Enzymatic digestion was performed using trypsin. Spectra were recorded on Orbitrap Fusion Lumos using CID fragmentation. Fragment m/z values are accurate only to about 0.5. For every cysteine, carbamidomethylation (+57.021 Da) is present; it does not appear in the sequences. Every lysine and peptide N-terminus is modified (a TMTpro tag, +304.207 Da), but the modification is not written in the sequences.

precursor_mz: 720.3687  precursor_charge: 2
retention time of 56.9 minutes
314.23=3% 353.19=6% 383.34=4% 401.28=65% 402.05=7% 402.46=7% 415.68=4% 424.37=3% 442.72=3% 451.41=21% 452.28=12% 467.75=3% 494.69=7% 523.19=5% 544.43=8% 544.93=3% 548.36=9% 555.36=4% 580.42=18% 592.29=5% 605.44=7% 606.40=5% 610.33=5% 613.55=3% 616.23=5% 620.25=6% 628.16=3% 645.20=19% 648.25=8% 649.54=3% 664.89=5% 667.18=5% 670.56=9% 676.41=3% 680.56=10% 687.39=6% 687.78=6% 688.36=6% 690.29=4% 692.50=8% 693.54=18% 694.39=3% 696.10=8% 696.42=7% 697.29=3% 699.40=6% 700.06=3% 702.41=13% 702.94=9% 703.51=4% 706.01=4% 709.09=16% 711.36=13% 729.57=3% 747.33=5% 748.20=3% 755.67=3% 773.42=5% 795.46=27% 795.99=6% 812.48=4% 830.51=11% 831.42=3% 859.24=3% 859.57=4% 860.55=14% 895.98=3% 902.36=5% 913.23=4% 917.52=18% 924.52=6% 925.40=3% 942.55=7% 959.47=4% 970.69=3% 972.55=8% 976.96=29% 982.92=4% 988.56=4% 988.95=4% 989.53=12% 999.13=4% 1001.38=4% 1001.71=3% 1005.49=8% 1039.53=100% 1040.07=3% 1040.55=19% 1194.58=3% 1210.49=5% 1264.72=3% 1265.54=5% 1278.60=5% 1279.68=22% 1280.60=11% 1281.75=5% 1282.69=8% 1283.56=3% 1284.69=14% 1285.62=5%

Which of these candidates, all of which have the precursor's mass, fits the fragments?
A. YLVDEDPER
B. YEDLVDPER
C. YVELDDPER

The answer is A, YLVDEDPER. Counting the matched b and y ions gives 9 for A, 5 for B and 6 for C.

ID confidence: 99%
Peak assignments:
| m/z | ion |
|---|---|
| 401.28 | y3+ |
| 645.20 | y5+ |
| 972.55 | y8+ |
| 680.56 | b3+ |
| 795.46 | b4+ |
| 924.52 | b5+ |
| 1039.53 | b6+ |
| 1265.54 | b8+ |
| 711.36 | p-H2O++ |
| 925.40 | b5+ M+1 |